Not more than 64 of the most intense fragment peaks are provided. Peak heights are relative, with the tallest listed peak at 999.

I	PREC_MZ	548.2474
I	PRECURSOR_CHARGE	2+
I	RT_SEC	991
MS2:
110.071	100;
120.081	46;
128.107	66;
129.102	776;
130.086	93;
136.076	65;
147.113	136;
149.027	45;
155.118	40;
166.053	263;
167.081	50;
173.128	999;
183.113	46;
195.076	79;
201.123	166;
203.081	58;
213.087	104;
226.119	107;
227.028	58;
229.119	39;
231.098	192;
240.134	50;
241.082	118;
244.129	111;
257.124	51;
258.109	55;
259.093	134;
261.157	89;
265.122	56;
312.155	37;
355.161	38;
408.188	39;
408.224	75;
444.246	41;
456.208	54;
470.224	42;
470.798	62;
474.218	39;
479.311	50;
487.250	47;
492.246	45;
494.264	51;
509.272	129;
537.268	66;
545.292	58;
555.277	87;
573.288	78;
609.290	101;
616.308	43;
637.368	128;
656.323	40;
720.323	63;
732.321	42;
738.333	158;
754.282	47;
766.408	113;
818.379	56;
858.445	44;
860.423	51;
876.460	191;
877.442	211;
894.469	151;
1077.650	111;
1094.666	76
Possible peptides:
#1 EEVEDKTVM[+15.9949] (confident, 99%)
PTMs: oxidation on M9
Theoretical neutral mass: 1094.4802 Da
Explained intensity: 20%
Taxon: Homo sapiens
Observed mass: 1094.480 Da
Residues the ladder does not order: K6-T7
Assigned peaks:
m/z 166.053: y1
m/z 201.123: y2-CH4SO
m/z 231.098: a2
m/z 241.082: b2-H2O
m/z 259.093: b2
m/z 265.122: y2
m/z 494.264: y4
m/z 545.292: y5-CH4SO
m/z 609.290: y5
m/z 720.323: y6-H2O
m/z 738.333: y6

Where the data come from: The sample was obtained from Homo sapiens. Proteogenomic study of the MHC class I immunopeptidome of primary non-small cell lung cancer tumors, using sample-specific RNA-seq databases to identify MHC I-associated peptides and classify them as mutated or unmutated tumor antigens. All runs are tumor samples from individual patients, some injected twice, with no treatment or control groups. Keep in mind that nobody digested this sample with a protease before measuring it. Mass spectrometer: orbitrap.